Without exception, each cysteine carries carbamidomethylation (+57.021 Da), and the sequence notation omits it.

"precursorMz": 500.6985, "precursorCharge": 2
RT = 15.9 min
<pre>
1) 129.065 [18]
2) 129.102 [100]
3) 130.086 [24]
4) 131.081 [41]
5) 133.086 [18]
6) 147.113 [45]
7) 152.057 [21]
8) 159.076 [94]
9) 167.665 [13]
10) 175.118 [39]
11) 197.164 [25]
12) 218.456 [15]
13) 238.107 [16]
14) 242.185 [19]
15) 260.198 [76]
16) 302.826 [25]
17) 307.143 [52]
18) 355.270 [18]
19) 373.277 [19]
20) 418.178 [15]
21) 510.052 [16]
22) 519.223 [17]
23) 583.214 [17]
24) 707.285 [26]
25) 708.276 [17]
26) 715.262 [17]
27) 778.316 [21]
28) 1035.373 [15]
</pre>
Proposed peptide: TGAGMM[Oxidation]ECK
Chance of being right: 0.55
Also possible: TGAGM[Oxidation]MECK (prob. 0.45)
The site of the modification is ambiguous.
Source protein: Elongation factor Ts (tsf, B4F2D2)
Labelled peaks for the leading candidate:
129.10,y1-H2O
130.09,y1-NH3
131.08,a2
147.11,y1
159.08,b2
307.14,y2
418.18,b5
519.22,y4-CH4SO
707.29,y6-CH4SO
778.32,y7-CH4SO

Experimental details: Species listed for the study: Candida albicans and Proteus mirabilis HI4320. Conditions of this sample: strain: HI4320; medium: KBM cell culture medium; treatment: none (unconditioned medium); time: 5 h. The digesting enzyme was trypsin. Tandem mass spectra were obtained on Q Exactive HF.